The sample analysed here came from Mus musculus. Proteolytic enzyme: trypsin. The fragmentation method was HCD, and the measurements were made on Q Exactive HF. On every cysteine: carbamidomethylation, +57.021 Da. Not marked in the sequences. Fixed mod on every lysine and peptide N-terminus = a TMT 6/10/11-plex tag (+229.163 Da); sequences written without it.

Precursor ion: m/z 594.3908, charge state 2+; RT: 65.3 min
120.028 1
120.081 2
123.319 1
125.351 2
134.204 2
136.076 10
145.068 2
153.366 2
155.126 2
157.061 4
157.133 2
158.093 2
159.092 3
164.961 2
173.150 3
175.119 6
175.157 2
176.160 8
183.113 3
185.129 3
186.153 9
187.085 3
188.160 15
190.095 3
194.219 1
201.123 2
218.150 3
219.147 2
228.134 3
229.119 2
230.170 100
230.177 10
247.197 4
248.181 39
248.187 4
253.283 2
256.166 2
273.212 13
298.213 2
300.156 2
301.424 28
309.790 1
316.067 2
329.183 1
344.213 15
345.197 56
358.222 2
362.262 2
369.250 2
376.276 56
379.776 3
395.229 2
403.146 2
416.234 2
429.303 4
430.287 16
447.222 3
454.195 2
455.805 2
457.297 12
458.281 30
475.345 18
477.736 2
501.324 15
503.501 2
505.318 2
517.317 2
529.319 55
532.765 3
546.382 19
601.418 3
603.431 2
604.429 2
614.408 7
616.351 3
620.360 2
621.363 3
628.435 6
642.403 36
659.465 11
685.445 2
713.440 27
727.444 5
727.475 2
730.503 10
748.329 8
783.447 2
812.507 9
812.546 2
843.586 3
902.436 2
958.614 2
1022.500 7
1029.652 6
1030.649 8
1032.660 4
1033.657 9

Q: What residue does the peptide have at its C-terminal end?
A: Lysine, i.e. K.

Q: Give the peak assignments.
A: y1 +K = 376.28 | y2 +V = 475.35 | y3 +A = 546.38 | y4 +L = 659.47 | y5 +A = 730.50 | y6 +L = 843.59 | b1 +D = 345.20 | b2 +L = 458.28 | b3 +A = 529.32 | b4 +L = 642.40 | b5 +A = 713.44 | b6 +V = 812.51 | a2 = 430.29 | a3 = 501.32 | a4 = 614.41 | a5 = 685.45 | internal-LA-CO = 157.13 | internal-LA = 185.13 | internal-ALA = 256.17 | internal-LAL = 298.21 | internal-LALA = 369.25 | cleaved tag = 230.17

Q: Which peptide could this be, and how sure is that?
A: DLALAVK, 99%

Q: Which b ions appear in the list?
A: b1, b2, b3, b4, b5 and b6.